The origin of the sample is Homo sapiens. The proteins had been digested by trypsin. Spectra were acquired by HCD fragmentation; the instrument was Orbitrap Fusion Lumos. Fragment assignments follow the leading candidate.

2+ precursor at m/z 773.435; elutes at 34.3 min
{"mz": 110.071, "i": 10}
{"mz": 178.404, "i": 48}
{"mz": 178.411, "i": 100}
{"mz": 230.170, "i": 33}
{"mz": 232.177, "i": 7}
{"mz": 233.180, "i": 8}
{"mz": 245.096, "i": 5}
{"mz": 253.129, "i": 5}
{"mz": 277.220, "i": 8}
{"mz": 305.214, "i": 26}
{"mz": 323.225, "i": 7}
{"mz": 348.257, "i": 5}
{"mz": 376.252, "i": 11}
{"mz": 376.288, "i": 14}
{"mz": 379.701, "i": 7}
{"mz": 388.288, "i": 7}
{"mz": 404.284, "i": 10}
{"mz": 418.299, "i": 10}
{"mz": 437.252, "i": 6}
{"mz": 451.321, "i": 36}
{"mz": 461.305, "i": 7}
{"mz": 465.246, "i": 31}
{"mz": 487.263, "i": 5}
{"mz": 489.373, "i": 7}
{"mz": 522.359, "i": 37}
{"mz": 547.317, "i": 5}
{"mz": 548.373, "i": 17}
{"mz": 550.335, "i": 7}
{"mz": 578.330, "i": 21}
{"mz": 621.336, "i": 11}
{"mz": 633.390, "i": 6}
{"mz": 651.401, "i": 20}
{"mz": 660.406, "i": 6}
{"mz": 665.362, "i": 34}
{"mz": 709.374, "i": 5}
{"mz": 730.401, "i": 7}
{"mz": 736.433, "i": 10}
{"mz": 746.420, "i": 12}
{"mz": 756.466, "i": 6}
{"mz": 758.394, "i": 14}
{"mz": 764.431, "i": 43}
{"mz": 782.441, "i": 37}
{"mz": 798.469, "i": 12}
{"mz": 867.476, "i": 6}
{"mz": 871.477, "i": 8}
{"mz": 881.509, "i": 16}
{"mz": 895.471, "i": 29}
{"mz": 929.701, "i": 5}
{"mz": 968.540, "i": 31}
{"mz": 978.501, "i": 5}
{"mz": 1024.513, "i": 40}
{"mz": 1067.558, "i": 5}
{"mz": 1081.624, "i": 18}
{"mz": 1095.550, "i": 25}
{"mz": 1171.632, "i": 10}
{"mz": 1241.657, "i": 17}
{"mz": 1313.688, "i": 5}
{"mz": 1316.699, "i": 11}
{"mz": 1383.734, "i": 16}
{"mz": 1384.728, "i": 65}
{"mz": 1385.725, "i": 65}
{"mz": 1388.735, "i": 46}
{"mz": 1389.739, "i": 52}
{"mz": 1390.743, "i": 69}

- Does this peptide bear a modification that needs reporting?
  Yes, the peptide carries a TMTpro tag on the N-terminus, carbamidomethylation on C1 and a TMTpro tag on K8.

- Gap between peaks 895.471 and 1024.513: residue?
  Here the gap is 129.042, a match for glutamate (E) with its residue mass of 129.043.

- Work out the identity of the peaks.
  - 451.32: y1 +K(tmtpro)
- 522.36: y2 +A
- 651.40: y3 +E
- 782.44: y4 +M
- 881.51: y5 +V
- 968.54: y6 +S
- 1081.62: y7 +L
- 465.25: b1 +(tmtpro)-C(cam)
- 578.33: b2 +L
- 665.36: b3 +S
- 764.43: b4 +V
- 895.47: b5 +M
- 1024.51: b6 +E
- 1095.55: b7 +A
- 633.39: y3-H2O
- 746.42: b4-H2O
- 437.25: a1
- 550.34: a2
- 736.43: a4
- 867.48: a5
- 1067.56: a7
- 305.21: intact tag

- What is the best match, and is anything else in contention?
  #1 (tmtpro)-C(cam)LSVMEAK(tmtpro): confident